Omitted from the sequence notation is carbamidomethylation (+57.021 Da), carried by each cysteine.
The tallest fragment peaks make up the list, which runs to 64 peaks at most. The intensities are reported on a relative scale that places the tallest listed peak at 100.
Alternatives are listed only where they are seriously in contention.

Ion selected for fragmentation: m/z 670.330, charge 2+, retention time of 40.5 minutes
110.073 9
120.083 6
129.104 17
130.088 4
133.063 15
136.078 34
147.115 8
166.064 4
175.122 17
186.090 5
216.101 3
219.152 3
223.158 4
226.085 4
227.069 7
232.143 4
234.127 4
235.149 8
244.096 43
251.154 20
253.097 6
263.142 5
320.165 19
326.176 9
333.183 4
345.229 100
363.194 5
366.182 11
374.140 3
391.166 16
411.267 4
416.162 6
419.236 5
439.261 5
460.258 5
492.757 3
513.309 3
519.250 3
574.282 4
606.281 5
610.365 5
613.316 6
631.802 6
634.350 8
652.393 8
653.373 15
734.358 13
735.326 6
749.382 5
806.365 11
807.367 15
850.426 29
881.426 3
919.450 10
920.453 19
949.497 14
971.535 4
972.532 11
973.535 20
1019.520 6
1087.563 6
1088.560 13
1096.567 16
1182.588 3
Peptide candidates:
1. DQFVTDGTLSEK | confident
Modified residues: none
Chemical formula: C57H90N14O23
Intensity explained: 27%
Protein: Uncharacterized protein (BTBSAS_80039, A0A1D2LHG5)
Organism: Brochothrix thermosphacta
Residues whose order the peaks leave open: D1-Q2, G7-L9, S10-E11
What each peak is: 120.083: immonium F; 129.104: y1-H2O; 130.088: y1-NH3; 147.115: y1; 216.101: a2; 226.085: b2-H2O; 227.069: b2-NH3; 244.096: b2; 363.194: y3; 374.140: b3-NH3; 391.166: b3; 634.350: y6; 749.382: y7; 850.426: y8; 949.497: y9; 1096.567: y10

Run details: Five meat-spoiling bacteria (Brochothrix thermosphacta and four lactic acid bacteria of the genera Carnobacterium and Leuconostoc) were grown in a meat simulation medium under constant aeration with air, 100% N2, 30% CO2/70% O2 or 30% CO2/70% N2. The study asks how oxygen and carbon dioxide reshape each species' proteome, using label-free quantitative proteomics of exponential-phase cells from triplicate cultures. Conditions of this sample: material: bacterial cells; medium: meat simulation medium; time: exponential growth phase. Protease for the digest: trypsin. MS2 spectra: HCD, acquired on Q Exactive HF-X.